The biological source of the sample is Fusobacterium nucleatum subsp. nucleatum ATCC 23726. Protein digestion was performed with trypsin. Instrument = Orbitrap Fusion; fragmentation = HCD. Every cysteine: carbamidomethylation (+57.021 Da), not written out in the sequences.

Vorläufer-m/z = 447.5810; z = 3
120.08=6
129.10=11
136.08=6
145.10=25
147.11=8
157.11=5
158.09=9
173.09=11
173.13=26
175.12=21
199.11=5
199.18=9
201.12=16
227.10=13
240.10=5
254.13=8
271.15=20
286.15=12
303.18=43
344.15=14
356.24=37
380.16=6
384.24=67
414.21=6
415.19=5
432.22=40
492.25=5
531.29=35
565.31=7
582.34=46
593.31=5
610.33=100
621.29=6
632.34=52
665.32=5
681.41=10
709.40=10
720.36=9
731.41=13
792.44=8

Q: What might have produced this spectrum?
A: RNIPEVTVEQR
Probability correct: 99%
Competing matches: none found

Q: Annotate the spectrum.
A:
157.11 → y1-H2O
158.09 → y1-NH3
173.13 → internal VT-CO
175.12 → y1
199.11 → internal PE-CO
201.12 → internal VT
227.10 → internal PE
254.13 → b2-NH3
271.15 → b2
286.15 → y2-NH3
303.18 → y2
356.24 → a3
384.24 → b3
414.21 → y3-H2O
415.19 → y3-NH3
432.22 → y3
531.29 → y4
582.34 → a5
593.31 → b5-NH3
610.33 → b5
632.34 → y5
681.41 → a6
709.40 → b6
731.41 → y6
792.44 → b7-H2O

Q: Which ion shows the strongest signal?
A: The peak at m/z 610.33 is the ion b5, which here means the first 5 residues (RNIPE), charge 1+.

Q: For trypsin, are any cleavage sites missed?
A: Missed cleavage count: 1; located after R1.

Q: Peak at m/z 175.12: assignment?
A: m/z: 175.12 | Ion: y1 | Description: the last residue (R), charge 1+

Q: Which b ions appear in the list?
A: b2, b3, b5 and b6.